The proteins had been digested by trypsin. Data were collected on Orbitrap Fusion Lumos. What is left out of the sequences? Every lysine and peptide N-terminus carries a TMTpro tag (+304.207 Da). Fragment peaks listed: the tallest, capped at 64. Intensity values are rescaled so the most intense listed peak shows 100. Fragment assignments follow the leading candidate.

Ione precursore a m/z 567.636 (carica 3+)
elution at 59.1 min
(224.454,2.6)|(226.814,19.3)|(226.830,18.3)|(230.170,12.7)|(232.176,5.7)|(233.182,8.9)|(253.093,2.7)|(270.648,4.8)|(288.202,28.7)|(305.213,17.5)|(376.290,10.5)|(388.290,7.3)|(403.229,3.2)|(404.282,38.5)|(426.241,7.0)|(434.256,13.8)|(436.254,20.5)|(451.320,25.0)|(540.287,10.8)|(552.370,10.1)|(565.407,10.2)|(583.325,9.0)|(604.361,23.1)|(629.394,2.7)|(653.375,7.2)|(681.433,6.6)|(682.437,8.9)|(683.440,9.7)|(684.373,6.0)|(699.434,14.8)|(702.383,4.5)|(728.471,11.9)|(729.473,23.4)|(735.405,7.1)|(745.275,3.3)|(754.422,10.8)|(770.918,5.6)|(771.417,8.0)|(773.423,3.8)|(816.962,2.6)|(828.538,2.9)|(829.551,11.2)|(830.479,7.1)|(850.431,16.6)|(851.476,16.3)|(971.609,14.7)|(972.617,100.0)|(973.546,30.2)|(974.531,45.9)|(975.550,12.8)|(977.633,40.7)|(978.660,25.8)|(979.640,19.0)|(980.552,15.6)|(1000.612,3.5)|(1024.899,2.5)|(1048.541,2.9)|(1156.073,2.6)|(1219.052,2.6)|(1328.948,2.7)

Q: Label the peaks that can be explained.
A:
mz,ion
270.648,y4^2
288.202,y2
305.213,tag ion
403.229,y3
426.241,y7^2
434.256,b1
540.287,y4
604.361,b3
653.375,y5
735.405,b4
754.422,y6
850.431,b5
851.476,y7
1048.541,b7

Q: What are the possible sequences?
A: ELGMDPTIHDIR
Match confidence: high, 99%